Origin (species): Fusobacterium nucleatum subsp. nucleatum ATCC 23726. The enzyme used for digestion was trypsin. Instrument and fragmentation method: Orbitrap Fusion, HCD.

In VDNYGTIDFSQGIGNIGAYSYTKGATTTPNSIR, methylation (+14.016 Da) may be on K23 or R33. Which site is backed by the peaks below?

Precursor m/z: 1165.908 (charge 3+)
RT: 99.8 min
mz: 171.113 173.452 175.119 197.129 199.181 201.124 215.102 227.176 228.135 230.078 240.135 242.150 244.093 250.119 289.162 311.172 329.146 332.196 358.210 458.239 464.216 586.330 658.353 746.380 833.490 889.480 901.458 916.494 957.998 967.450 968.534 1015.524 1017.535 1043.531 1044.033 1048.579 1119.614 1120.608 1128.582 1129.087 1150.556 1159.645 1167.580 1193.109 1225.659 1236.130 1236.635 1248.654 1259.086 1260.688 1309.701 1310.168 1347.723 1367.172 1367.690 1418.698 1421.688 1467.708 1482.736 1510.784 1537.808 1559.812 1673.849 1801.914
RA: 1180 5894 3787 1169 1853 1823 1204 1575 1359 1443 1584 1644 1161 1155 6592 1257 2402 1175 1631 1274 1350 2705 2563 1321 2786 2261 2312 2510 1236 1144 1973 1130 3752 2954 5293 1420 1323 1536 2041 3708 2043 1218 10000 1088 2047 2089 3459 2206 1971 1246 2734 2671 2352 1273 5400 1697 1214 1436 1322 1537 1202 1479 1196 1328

Localization to K23 is in line with y1 at 175.119, y5 at 586.330 and y10 at 1017.535; localization to R33 is not. Result: site K23, VDNYGTIDFSQGIGNIGAYSYTK(+14.02)GATTTPNSIR.

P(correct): 90%
Ion assignments: 175.12: y1 | 586.33: y5 | 889.48: y8 | 1017.54: y10 | 1159.65: y11 | 1260.69: y12 | 1510.78: y14 | 1673.85: y15 | 1801.91: y17 | 901.46: y17++ | 958.00: y18++ | 1043.53: y20++ | 1128.58: y22++ | 1236.13: y24++ | 1367.17: y26++ | 215.10: b2 | 329.15: b3 | 358.21: y3-NH3 | 228.14: int GIG | 242.15: int IGA | 1044.03: y20++ M+1 | 1129.09: y22++ M+1 | 1236.64: y24++ M+1